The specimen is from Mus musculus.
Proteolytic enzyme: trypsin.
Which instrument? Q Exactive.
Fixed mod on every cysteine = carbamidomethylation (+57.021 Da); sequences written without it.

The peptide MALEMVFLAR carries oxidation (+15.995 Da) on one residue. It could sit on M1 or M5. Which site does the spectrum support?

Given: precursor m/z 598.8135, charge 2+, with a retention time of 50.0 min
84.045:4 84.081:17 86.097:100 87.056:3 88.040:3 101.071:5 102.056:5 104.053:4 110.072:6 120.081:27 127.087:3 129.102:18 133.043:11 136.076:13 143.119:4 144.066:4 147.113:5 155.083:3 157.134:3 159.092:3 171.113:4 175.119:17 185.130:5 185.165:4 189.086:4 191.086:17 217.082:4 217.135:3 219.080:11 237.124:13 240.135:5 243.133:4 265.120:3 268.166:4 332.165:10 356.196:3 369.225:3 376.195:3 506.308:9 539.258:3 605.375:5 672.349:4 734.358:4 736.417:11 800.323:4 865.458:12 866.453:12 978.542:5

Judged by b2 at 219.080, y6 at 736.417 and y7 at 865.458, the fit is to M1 and not to M5. The residue carrying it is M1: M(+15.99)ALEMVFLAR.

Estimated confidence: almost certain
Explained peaks: 84.045 immonium E-H2O | 86.097 immonium L/I | 102.056 immonium E | 104.053 immonium M | 120.081 immonium F | 155.083 b2-CH4SO | 157.134 internal AL-CO | 175.119 y1 | 185.130 internal AL | 191.086 a2 | 219.080 b2 | 243.133 internal LE | 268.166 b3-CH4SO | 332.165 b3 | 506.308 y4 | 605.375 y5 | 736.417 y6 | 865.458 y7 | 866.453 y7 isotope | 978.542 y8